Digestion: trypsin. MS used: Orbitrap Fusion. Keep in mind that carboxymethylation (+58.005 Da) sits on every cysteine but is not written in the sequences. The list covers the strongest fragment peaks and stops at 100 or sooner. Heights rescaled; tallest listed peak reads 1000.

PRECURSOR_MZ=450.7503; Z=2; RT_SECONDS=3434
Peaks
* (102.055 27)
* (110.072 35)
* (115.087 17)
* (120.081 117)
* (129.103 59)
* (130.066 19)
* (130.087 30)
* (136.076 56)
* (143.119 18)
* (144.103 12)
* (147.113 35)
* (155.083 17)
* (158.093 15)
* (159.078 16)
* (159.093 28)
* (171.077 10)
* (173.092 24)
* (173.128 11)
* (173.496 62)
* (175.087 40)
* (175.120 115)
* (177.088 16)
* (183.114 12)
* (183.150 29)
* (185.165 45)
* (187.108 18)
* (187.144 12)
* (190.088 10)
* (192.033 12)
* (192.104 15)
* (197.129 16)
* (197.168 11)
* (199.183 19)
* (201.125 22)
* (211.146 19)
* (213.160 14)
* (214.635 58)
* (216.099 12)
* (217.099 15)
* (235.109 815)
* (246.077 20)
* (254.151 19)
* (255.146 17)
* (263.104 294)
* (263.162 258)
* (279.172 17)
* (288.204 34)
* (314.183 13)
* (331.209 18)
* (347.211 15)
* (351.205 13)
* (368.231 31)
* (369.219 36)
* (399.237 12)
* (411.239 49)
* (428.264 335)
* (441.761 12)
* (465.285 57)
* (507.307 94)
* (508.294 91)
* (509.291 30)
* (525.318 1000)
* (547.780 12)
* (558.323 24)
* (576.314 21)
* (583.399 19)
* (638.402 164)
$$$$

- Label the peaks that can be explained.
  y1 +R = 175.120 | y3 +GV = 331.209 | y4 +P = 428.264 | y4^2+ = 214.635 | y5 +P = 525.318 | y5^2+ = 263.162 | y6 +L = 638.402 | b2 +DF = 263.104 | y1-NH3 = 158.093 | y3-NH3 = 314.183 | y4-NH3 = 411.239 | y5-NH3 = 508.294 | a2 = 235.109 | int. PG = 155.083 | int. LP-CO = 183.150 | int. LP = 211.146 | int. PGV = 254.151 | int. PPGV = 351.205 | imm F = 120.081

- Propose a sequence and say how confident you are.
    DFLPPGVR - confident, 99%

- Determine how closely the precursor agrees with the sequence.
  With a calculated m/z of 450.7505, the error comes to -0.5 ppm.

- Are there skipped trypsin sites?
  No missed cleavages.